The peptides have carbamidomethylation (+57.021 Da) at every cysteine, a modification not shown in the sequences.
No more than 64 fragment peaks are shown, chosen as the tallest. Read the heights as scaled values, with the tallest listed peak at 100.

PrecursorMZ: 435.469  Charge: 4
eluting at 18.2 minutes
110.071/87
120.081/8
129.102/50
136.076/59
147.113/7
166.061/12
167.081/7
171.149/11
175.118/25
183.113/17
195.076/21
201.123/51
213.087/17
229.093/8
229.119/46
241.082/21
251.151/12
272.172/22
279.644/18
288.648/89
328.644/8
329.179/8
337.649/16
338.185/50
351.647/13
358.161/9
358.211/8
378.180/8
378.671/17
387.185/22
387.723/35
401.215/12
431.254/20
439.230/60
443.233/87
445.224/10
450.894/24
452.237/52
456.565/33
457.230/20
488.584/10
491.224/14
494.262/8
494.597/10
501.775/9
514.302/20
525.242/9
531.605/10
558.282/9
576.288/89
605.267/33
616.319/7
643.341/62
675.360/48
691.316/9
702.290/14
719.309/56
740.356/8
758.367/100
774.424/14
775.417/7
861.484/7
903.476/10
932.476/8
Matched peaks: {"y1 +R": 175.118, "y2 +Y": 338.185, "y3 +T": 439.230, "y4 +H": 576.288, "y4²⁺": 288.648, "y5 +V": 675.360, "y6 +V": 774.424, "y6²⁺": 387.723, "y7 +E": 903.476, "y7²⁺": 452.237, "y8²⁺ +V": 501.775, "y11³⁺ +HNN": 456.565, "y12³⁺ +I": 494.262, "y4-H2O": 558.282, "y4-H2O²⁺": 279.644, "y5-H2O²⁺": 329.179, "y7-H2O²⁺": 443.233, "b2-H2O": 241.082, "b4-H2O": 491.224, "b5-H2O": 605.267, "b6-H2O": 719.309, "internal-VE-CO": 201.123, "internal-NN": 229.093, "internal-VE": 229.119, "internal-IH": 251.151, "immonium H": 110.071, "immonium Y": 136.076, "y12³⁺ iso1": 494.597}
Possible sequences:
- EEIHNNVEVVHTYR (prob. 99%)
Modifications: none
Matched intensity: 62%
Cleavages seen: 10 of 13
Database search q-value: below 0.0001
Protein match: Protein NDRG1 (Ndrg1, Q62433)
Taxon: Mus musculus
Precursor neutral mass: 1737.847 Da
Order not shown by the fragments: H4-N6

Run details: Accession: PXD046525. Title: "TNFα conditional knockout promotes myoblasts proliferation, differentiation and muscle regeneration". The material is from Mus musculus. The digestion used trypsin. Which instrument and fragmentation? Orbitrap Exploris 480 and HCD.